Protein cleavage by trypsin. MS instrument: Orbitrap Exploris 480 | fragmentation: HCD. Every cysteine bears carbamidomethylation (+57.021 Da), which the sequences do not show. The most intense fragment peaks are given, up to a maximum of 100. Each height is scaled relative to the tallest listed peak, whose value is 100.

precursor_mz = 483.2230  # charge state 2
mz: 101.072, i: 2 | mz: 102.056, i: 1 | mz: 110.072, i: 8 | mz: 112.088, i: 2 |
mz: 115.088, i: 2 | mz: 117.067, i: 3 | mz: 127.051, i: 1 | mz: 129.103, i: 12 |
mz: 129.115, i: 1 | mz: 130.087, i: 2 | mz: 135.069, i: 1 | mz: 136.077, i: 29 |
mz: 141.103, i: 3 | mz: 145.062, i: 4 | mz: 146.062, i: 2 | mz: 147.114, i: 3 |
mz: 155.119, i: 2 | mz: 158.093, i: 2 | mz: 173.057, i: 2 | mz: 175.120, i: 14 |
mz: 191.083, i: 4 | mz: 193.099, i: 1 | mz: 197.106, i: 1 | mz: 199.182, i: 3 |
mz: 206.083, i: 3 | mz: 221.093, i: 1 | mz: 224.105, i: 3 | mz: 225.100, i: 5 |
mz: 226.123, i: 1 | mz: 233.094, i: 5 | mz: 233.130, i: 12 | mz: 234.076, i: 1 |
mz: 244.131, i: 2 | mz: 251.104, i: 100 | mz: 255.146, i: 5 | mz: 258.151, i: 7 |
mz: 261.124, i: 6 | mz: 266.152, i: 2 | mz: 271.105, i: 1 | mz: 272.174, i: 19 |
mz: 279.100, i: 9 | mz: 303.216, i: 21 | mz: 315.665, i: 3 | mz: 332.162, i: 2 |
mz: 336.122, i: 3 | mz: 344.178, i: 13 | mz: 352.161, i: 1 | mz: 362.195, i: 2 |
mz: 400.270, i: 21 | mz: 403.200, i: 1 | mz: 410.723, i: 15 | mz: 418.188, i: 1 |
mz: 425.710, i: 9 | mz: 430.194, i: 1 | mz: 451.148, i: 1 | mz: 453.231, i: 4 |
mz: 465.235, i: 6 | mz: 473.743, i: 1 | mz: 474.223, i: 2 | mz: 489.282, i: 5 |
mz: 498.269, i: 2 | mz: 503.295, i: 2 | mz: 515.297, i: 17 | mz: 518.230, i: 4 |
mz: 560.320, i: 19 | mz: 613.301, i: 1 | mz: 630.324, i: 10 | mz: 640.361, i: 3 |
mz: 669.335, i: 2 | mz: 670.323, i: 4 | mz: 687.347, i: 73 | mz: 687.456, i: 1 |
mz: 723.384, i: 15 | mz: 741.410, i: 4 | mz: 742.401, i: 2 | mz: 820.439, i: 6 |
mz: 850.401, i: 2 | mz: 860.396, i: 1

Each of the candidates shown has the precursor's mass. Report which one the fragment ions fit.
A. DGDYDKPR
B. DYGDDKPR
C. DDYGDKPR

B; DYGDDKPR.

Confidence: very high
Matched peaks:
immonium R-NH3 112.088
immonium R 129.115
immonium Y 136.077
int(GD-CO) 145.062
y1-NH3 158.093
int(GD) 173.057
y1 175.120
int(YG-CO) 193.099
int(YG) 221.093
int(DK) 244.131
a2 251.104
y2-NH3 255.146
y4++ 258.151
y2 272.174
b2 279.100
y5++ 315.665
b3 336.122
y6++ 344.178
y3 400.270
y7++ 425.710
b4 451.148
y4-NH3 498.269
y4 515.297
y5-NH3 613.301
y5 630.324
y6-H2O 669.335
y6-NH3 670.323
y6 687.347